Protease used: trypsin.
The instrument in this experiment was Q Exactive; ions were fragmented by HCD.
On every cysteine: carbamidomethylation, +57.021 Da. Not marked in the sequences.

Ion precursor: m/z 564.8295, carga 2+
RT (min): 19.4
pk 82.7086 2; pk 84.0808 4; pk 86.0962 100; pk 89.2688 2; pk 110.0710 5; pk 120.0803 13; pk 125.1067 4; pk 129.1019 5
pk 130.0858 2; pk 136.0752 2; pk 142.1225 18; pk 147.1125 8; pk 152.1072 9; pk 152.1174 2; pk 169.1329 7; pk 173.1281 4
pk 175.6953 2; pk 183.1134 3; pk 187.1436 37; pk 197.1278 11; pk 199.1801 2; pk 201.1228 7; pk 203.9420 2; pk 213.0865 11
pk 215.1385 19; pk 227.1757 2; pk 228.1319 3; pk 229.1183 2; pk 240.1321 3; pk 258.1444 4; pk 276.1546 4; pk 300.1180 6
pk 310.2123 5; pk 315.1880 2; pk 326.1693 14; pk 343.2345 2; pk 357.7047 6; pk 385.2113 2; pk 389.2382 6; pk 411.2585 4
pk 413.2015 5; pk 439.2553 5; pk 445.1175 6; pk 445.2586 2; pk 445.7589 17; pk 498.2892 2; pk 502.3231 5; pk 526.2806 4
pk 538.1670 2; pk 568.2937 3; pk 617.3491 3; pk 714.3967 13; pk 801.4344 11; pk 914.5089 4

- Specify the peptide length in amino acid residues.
  10 residues in total.

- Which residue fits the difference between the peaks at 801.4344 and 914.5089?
  The spacing of 113.0745 matches leucine or isoleucine (L/I), whose residue mass is 113.0841.

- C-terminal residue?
  Lysine, written K.

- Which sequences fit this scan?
  LTISPDLLEK (0.95)

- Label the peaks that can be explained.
  84.0808 Imm-K-NH3, 86.0962 Imm-L/I, 129.1019 y1-H2O, 130.0858 y1-NH3, 147.1125 y1, 173.1281 int(IS-CO), 183.1134 int(IS-H2O), 187.1436 a2, 197.1278 b2-H2O, 199.1801 int(LL-CO), 201.1228 int(IS), 213.0865 int(PD), 215.1385 b2, 227.1757 int(LL), 229.1183 int(DL), 258.1444 y2-H2O, 276.1546 y2, 300.1180 int(SPD), 310.2123 b3-H2O, 326.1693 int(PDL), 357.7047 y6^2+, 389.2382 y3, 413.2015 int(ISPD), 439.2553 int(PDLL), 502.3231 y4, 568.2937 int(PDLLE), 617.3491 y5, 714.3967 y6, 801.4344 y7, 914.5089 y8

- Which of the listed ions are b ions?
  b2.

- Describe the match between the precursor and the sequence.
  We calculate m/z 564.8292, so the error is +0.6 ppm.